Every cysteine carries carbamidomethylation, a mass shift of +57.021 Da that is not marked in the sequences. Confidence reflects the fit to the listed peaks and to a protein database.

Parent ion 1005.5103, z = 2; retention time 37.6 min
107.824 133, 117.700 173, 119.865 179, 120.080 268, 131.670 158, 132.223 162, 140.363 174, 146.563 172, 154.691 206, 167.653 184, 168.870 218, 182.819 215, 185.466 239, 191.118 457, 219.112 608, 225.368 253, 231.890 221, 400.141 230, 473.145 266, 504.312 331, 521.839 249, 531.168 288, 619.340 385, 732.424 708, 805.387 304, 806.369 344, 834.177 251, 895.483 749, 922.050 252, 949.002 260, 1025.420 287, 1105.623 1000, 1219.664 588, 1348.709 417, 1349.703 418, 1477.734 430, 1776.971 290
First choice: AFSNLEENPIYLDQTKK (prob. 0.99)
Chemical formula: C90H140N22O30
Calculated mass: 2009.0106 Da
Precursor mass error: -2.2 ppm
Cleavages seen: 8 of 16
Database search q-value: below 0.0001
Fragment ions:
107.824 133 unassigned, 117.700 173 unassigned, 119.865 179 unassigned, 120.080 268 Imm-F, 131.670 158 unassigned, 132.223 162 unassigned, 140.363 174 unassigned, 146.563 172 unassigned, 154.691 206 unassigned, 167.653 184 unassigned, 168.870 218 unassigned, 182.819 215 unassigned, 185.466 239 unassigned, 191.118 457 a2, 219.112 608 b2, 225.368 253 unassigned, 231.890 221 unassigned, 400.141 230 unassigned, 473.145 266 unassigned, 504.312 331 y4, 521.839 249 unassigned, 531.168 288 unassigned, 619.340 385 y5, 732.424 708 y6, 805.387 304 unassigned, 806.369 344 unassigned, 834.177 251 unassigned, 895.483 749 y7, 922.050 252 unassigned, 949.002 260 unassigned, 1025.420 287 unassigned, 1105.623 1000 y9, 1219.664 588 y10, 1348.709 417 y11, 1349.703 418 y11 isotope, 1477.734 430 unassigned, 1776.971 290 unassigned

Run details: Origin (species): Prevotella intermedia ATCC 25611 = DSM 20706. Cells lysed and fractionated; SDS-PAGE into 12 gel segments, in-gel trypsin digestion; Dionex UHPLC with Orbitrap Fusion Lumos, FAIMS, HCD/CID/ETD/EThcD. Recorded for this sample: strain: ATCC 25611. Proteins were digested with trypsin. MS instrument: Orbitrap Fusion Lumos.